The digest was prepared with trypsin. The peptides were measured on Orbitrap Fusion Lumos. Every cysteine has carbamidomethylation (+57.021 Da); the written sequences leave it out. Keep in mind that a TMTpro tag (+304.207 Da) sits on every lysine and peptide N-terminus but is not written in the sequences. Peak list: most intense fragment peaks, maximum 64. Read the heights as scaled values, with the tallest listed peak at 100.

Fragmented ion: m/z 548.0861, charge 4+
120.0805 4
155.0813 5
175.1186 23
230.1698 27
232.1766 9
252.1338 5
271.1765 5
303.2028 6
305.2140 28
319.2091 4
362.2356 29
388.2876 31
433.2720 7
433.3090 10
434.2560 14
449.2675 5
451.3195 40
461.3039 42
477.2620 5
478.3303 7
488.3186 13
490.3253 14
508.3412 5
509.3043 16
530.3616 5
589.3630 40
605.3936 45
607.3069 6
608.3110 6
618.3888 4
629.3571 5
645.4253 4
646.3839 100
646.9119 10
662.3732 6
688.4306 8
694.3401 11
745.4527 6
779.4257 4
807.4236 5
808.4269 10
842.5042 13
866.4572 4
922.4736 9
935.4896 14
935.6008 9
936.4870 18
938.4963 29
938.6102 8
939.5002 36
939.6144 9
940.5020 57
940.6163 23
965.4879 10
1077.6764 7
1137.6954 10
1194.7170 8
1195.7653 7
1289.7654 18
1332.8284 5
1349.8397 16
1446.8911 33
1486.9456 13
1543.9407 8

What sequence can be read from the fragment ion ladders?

The precursor sits at m/z 548.0861 with charge 4+, so the neutral mass is 2188.315 Da.

y series, C-terminal end first, starting from the mass of water plus a proton (19.018):
y1 451.3195: +432.3017 = K(+304.21)
y2 508.3412: +57.0217 = G
y3 605.3936: +97.0524 = P
y? 1195.7653: +590.3717 = an unassigned stretch
y? 1349.8397: +154.0744 = a gap consistent with G + P
y? 1446.8911: +97.0514 = P
y? 1543.9407: +97.0496 = P
Last y ion to whole peptide (MH+): 645.38 = an unassigned stretch

From a start of one proton (1.007), the b ions read from the N-terminal end:
b1 362.2356: +361.2283 = G with the terminal +304.21
b2 461.3039: +99.0683 = V
b3 589.3630: +128.0591 = Q
b4 646.3839: +57.0209 = G

These singly charged ions give only part of the sequence: GVQGPP[154.0744][590.3717]PGK.

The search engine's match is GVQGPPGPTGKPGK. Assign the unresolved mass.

154.0744 Da is GP, whose residues add up to 154.074.
590.3717 Da is TGK[TMTpro], whose residues add up to 590.371.
Total: 2188.315 Da calculated, 2188.315 Da from the precursor.

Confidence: very high, 99%
Peak identities: 646.3839 [b4] | 605.3936 [y3] | 461.3039 [b2] | 589.3630 [b3] | 451.3195 [y1] | 1446.8911 [y9] | 362.2356 [b1] | 305.2140 [tag ion] | 1349.8397 [y8] | 842.5042 [int(PGPTGK)] | 646.9119 [y7(2+)] | 433.3090 [a2] | 1543.9407 [y10] | 688.4306 [int(PTGK)] | 1195.7653 [y6] | 303.2028 [y3(2+)] | 155.0813 [int(GP)] | 530.3616 [int(KP)] | 508.3412 [y2] | 629.3571 [b4-NH3] | 252.1338 [int(GPP)] | 618.3888 [a4]